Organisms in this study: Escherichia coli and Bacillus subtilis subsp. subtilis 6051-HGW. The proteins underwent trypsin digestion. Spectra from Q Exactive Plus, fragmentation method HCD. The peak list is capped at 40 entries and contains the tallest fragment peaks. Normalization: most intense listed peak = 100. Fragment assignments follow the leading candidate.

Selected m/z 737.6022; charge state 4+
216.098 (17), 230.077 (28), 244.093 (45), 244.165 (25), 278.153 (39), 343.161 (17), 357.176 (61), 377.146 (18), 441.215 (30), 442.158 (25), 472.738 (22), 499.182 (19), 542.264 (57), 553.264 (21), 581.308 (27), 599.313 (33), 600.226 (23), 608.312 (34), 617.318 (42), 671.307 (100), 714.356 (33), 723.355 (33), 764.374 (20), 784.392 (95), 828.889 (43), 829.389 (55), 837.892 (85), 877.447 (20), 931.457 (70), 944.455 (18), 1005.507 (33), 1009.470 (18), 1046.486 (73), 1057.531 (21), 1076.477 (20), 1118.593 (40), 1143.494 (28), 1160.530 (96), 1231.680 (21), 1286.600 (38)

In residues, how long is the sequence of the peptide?
25 amino acid residues.

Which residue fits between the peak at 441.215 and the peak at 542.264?
They sit 101.049 apart, and that matches threonine (T) (residue mass 101.048).

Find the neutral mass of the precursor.
2946.380 Da; that is (m/z − 1.00728) times 4.

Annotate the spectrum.
230.077 int(DN), 278.153 y2, 343.161 int(NDL), 377.146 int(NDF), 441.215 y3, 442.158 int(PDND), 472.738 b8-H2O^2+, 542.264 y4, 581.308 b5-H2O, 608.312 b11-H2O^2+, 617.318 b11^2+, 671.307 y5, 714.356 b13-H2O^2+, 723.355 b13^2+, 784.392 y6, 828.889 b15-H2O^2+, 829.389 b15-H2O^2+ iso1, 837.892 b15^2+, 931.457 y7, 1046.486 y8, 1143.494 y9-NH3, 1160.530 y9

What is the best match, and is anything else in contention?
EMKPLPHEITGPDNDLNDFIETYMK
Match confidence: 0.99

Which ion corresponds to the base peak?
m/z 671.307 is assigned as y5, that is, the last 5 residues (ETYMK), charge 1+.

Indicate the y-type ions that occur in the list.
y2, y3, y4, y5, y6, y7, y8 and y9.

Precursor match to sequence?
With a calculated m/z of 737.6018, the error comes to +0.6 ppm.

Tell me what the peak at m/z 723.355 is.
m/z 723.355 is b13^2+: the first 13 residues (EMKPLPHEITGPD), charge 2+.